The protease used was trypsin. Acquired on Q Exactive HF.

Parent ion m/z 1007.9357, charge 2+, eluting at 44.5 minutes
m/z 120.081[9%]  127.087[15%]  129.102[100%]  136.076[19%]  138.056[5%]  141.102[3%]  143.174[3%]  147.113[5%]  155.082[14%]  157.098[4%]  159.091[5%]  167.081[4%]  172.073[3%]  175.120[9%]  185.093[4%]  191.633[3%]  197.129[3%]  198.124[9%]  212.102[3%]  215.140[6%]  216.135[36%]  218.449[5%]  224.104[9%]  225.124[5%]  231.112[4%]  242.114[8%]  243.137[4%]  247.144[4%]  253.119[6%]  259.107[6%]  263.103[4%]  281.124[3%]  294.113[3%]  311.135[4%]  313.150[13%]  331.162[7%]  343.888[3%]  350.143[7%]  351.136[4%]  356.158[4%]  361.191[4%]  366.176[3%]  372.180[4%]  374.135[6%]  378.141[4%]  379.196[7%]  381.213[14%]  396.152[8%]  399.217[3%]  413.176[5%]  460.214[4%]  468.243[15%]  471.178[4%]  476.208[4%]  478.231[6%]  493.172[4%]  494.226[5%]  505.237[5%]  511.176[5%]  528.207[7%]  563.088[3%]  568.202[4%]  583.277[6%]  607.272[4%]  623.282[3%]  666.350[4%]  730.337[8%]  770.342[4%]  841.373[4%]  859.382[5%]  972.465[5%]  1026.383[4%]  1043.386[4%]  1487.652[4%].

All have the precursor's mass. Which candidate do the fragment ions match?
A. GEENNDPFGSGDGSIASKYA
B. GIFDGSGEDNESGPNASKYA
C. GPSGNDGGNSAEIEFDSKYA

The answer is GPSGNDGGNSAEIEFDSKYA, option C. b and y ions matched to peaks: 3 for A, 3 for B and 13 for C.

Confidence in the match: 99%
Fragment ions: 253.119 -> y2, 381.213 -> y3, 468.243 -> y4, 583.277 -> y5, 730.337 -> y6, 859.382 -> y7, 972.465 -> y8, 1487.652 -> y14, 155.082 -> b2, 242.114 -> b3, 413.176 -> b5, 528.207 -> b6, 1043.386 -> b12, 841.373 -> y7-H2O, 224.104 -> b3-H2O, 281.124 -> b4-H2O, 396.152 -> b5-NH3, 511.176 -> b6-NH3, 568.202 -> b7-NH3, 1026.383 -> b12-NH3, 127.087 -> a2, 313.150 -> int(DSK-H2O), 331.162 -> int(DSK), 356.158 -> int(PSGN), 379.196 -> int(SKY), 478.231 -> int(FDSK), 494.226 -> int(DSKY), 120.081 -> imm(F), 136.076 -> imm(Y)